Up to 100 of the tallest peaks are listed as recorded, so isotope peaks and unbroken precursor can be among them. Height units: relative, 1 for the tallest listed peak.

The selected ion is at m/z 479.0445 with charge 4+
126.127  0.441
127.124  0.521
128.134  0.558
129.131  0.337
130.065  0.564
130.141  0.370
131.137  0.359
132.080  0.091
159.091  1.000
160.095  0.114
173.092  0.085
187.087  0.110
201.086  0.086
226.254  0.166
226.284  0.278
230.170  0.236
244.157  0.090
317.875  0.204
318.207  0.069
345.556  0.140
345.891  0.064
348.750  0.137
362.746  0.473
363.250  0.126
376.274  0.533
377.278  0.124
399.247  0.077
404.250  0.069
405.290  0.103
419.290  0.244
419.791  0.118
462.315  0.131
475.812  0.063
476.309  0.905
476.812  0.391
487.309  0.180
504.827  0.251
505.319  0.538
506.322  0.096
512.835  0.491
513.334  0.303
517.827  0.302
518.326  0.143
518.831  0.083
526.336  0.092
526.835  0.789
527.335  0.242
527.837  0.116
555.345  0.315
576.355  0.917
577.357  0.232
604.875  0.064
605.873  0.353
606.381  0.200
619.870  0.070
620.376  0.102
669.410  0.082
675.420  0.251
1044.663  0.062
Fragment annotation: 376.274 is y1, 505.319 is y2, 576.355 is y3, 675.420 is y4, 362.746 is b2 2+, 419.290 is b3 2+, 476.309 is b4 2+, 317.875 is b4 3+, 526.835 is b5 2+, 619.870 is b6 2+, 669.410 is b7 2+, 487.309 is y2-H2O, 244.157 is y2-H2O 2+, 517.827 is b5-H2O 2+, 173.092 is AE-CO internal, 201.086 is AE internal, 159.091 is immonium W, 230.170 is tag ion, 126.127 is tag reporter, 127.124 is tag reporter, 128.134 is tag reporter, 129.131 is tag reporter, 130.141 is tag reporter, 131.137 is tag reporter, 160.095 is immonium W 13C, 318.207 is b4 3+ 13C, 363.250 is b2 2+ 13C, 377.278 is y1 13C, 419.791 is b3 2+ 13C, 476.812 is b4 2+ 13C, 506.322 is y2 13C, 518.326 is b5-H2O 2+ 13C, 518.831 is b5-H2O 2+ 13C2, 527.335 is b5 2+ 13C, 527.837 is b5 2+ 13C2, 577.357 is y3 13C, 620.376 is b6 2+ 13C
Sequence: [+229.1629]-K[+229.1629]HINTWVAEK[+229.1629]
Match confidence: 0.99
Modifications: a TMT 6/10/11-plex tag on the N-terminus, a TMT 6/10/11-plex tag on K1 and a TMT 6/10/11-plex tag on K10
Monoisotopic mass: 1912.1503 Da
Precursor error: -0.7 ppm
Share of listed intensity explained: 74%
Backbone bonds with an ion: 8 of 9
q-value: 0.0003
From protein: Serpin B6 (SERPINB6, P35237)
Organism: Homo sapiens
Order not fixed by the main ion series: K1-H2

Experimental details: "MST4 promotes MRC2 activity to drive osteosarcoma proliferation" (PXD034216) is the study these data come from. The sample originates from Homo sapiens. Cell pellets lysed in SDT buffer, FASP trypsin digestion, TMT 6-plex labelling, high-pH reverse-phase fractionation, nanoLC C18 separation, Orbitrap data-dependent top10 HCD acquisition in positive mode. Recorded for this sample: strain: SaOS-2; material: osteosarcoma cells; tmt mix: MST4 overexpression and empty vector control, three replicates each. Cleaved with trypsin. The measurements used Orbitrap Fusion as the mass spectrometer and HCD for fragmentation.